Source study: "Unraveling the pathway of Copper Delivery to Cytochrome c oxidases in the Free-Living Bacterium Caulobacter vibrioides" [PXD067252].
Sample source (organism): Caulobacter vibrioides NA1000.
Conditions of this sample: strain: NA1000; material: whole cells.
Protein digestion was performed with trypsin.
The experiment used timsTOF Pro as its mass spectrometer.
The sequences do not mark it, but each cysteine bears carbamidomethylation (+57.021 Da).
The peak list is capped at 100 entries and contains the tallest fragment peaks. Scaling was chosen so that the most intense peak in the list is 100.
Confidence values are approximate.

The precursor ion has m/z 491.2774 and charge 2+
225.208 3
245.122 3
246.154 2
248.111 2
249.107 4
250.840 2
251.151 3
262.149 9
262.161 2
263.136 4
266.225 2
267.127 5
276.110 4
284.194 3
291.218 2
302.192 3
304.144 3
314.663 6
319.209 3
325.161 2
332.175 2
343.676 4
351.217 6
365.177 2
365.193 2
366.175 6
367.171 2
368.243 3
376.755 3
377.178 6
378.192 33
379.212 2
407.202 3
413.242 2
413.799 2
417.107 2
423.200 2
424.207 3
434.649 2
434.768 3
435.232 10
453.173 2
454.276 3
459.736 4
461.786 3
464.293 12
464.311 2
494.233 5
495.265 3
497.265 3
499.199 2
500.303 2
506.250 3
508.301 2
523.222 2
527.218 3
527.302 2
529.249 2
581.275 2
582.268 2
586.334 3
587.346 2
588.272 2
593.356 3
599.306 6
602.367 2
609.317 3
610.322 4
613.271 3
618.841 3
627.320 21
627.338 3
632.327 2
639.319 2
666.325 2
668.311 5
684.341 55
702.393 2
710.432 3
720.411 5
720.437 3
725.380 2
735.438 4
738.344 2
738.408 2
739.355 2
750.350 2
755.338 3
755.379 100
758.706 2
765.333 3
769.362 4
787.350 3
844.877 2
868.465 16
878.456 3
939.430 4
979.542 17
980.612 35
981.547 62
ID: IIAGHIDSR, probability 0.70; LIAGHIDSR, probability 0.30
The sequence fits with Ile and with Leu.
Measured neutral mass: 980.540 Da
Fragment ions for the leading candidate:
ion	m/z
y2-NH3	245.122
int. HI	251.151
y2	262.149
int. HID	366.175
y3	377.178
y7^2	378.192
int. GHID	423.200
y5-H2O	609.317
y5	627.320
y6-H2O	666.325
y6	684.341
b7-H2O	702.393
b7	720.411
y7-NH3	738.344
y7	755.379
y8	868.465
precursor	981.547